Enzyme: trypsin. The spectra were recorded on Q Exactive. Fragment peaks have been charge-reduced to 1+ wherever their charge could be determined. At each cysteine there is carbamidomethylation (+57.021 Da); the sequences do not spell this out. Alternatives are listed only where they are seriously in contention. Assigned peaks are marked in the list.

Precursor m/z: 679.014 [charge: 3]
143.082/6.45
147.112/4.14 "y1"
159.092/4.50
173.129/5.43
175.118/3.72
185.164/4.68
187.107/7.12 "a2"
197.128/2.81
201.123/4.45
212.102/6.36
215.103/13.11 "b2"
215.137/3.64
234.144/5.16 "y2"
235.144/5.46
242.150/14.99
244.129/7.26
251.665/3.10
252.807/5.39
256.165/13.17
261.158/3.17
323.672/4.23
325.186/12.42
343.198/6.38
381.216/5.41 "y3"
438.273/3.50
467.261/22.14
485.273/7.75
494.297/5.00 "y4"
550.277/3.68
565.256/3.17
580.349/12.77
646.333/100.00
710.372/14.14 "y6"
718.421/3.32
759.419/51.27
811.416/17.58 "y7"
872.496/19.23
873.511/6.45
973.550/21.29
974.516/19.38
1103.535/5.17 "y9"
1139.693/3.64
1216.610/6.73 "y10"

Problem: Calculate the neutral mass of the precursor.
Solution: 2034.020 Da, where the mass equals 3 times (m/z − 1.00728).

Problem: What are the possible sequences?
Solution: VDYVDKVLEYTSELFSK, 0.99

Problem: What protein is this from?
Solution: Vacuolar protein sorting-associated protein 35 (NEMVEDRAFT_v1g161846, A7RRD4), residues 338 to 354.

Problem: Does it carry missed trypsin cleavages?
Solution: The sequence shows 1: after K6.

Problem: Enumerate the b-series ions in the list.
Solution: b2.

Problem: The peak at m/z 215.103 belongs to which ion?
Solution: Peak m/z 215.103 -> b2: the first 2 residues (VD), charge 1+.